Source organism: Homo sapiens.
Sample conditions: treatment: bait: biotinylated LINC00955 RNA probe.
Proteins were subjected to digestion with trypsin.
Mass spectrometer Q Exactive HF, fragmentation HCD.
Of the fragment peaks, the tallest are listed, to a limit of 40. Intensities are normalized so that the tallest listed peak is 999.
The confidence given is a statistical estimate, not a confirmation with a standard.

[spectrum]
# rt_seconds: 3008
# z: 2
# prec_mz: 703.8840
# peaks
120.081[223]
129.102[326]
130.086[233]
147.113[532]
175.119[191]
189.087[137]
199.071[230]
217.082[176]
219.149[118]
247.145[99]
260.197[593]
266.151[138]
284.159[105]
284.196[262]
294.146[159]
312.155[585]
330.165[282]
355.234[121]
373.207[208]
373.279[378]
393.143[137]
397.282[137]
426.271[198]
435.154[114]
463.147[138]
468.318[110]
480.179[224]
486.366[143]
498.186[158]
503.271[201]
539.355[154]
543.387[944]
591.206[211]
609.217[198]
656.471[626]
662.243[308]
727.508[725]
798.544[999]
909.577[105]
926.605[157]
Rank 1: ESLC(triox)QAALGLILK
Match probability: 0.90
Molecular formula: C60H107N15O21S | Error: +3.4 ppm | Bonds covered: 11 of 12 | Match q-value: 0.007 | From protein: Methylcrotonoyl-CoA carboxylase subunit alpha, mitochondrial (MCCC1, Q96RQ3) | Species: Homo sapiens | Measured neutral mass: 1405.753 Da
Fragment matches:
ion	m/z
y8+	798.544
y5+	543.387
y7+	727.508
y6+	656.471
y2+	260.197
b3-H2O+	312.155
y1+	147.113
y3+	373.279
y1-H2O+	129.102
b6-H2O+	662.243
b3+	330.165
int LGL	284.196
y1-NH3+	130.086
b2-H2O+	199.071
int SLC(triox)Q	480.179
b5-H2O+	591.206
b5+	609.217
b2+	217.082
y9+	926.605
y4+	486.366
b4-H2O+	463.147
a2+	189.087
int LGLI	397.282
int LC(triox)Q	393.143
int ALGL	355.234
y9-NH3+	909.577